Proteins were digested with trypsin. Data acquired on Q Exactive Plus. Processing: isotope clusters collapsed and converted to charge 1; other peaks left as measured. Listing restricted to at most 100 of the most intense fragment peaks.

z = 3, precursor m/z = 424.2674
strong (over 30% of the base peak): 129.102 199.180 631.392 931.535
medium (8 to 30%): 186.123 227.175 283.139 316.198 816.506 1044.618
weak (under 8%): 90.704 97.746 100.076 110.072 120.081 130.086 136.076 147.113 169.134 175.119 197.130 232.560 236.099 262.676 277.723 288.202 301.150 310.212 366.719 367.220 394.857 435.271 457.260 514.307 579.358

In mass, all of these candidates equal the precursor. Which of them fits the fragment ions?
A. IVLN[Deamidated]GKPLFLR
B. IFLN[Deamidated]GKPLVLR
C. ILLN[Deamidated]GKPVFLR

Answer: C (ILLN[Deamidated]GKPVFLR). b and y ions that find a matching peak: 4 for A, 3 for B and 10 for C.

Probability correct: 99%
Fragment ions: 120.081 [imm. F], 169.134 [int. PV-CO], 175.119 [y1], 186.123 [int. GK], 197.130 [int. PV], 199.180 [a2], 227.175 [b2], 288.202 [y2], 301.150 [int. N[Deamidated]GK], 316.198 [y5++], 435.271 [y3], 579.358 [y10++], 631.392 [y5], 816.506 [y7], 931.535 [y8], 1044.618 [y9]